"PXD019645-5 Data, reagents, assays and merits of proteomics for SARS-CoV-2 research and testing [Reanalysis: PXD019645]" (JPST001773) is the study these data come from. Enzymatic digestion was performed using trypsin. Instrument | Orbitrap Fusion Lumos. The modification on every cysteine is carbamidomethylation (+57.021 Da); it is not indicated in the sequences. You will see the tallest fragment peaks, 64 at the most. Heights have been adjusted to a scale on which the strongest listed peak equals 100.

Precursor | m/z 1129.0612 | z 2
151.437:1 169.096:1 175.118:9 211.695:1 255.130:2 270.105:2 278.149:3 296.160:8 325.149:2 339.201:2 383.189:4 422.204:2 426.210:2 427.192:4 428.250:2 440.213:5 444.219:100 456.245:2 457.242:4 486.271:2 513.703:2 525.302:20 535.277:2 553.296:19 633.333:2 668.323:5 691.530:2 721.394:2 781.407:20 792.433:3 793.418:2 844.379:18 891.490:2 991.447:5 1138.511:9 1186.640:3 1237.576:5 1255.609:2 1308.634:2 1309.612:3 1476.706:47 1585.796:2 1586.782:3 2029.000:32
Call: LDPPTSGLPAAVFFPTSDPGDR
Estimated confidence: 90%
Other possibilities: -
PTMs: none; Calculated monoisotopic mass: 2256.1063 Da; Error: +0.7 ppm; Share of listed intensity explained: 83%; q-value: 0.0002; Measured neutral mass: 2256.108 Da
Interpreted peaks:
int PA: 169.096
y1: 175.118
int PPT-H2O: 278.149
int PPT: 296.160
int GLPA: 339.201
int PPTS: 383.189
y4-H2O: 426.210
y4-NH3: 427.192
int PPTSG: 440.213
y4: 444.219
int PTSGL: 456.245
int PAAVF: 486.271
int PPTSGL: 553.296
int PAAVFF: 633.333
b7: 668.323
b8: 781.407
y8: 844.379
y9: 991.447
y10: 1138.511
y11: 1237.576
y14: 1476.706
y20: 2029.000